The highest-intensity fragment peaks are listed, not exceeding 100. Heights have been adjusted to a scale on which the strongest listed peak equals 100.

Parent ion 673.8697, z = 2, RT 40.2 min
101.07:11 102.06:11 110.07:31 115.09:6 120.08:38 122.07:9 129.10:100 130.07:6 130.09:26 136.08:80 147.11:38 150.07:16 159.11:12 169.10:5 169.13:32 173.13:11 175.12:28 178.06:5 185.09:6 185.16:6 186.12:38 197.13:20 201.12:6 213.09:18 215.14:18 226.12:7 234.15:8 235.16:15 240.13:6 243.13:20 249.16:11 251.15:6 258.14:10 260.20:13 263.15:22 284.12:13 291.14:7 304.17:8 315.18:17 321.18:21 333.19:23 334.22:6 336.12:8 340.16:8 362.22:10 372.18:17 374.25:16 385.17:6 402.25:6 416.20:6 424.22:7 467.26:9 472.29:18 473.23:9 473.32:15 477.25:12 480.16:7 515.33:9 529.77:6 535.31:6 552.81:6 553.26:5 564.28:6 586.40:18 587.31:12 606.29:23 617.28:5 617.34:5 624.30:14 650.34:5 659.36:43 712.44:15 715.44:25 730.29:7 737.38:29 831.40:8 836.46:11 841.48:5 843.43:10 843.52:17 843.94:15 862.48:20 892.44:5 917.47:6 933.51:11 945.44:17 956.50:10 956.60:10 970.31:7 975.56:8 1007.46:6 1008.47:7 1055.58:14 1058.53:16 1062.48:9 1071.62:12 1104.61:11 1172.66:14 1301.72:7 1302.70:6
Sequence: IEELFKDLSPR
Probability correct: 99%
Modifications: none
Theoretical neutral mass: 1345.7242 Da
Precursor error: +0.5 ppm
Matched intensity: 14%
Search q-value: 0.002
Precursor neutral mass: 1345.725 Da
Fragment matches:
175.12 → y1
472.29 → y4
587.31 → y5
862.48 → y7
975.56 → y8
1104.61 → y9
552.81 → y9(2+)
243.13 → b2
372.18 → b3
215.14 → a2
102.06 → imm(E)
120.08 → imm(F)
Looks chimeric with: GKFPDATETDLQELVAKR/3 at m/z 673.35, with b2 186.12, b3 333.19, y3 374.25, y4 473.32, y5 586.40, y6 715.44, b10 1062.48, y9 1071.62, y10 1172.66

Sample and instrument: The digestion used trypsin. Instrument | Q Exactive HF-X.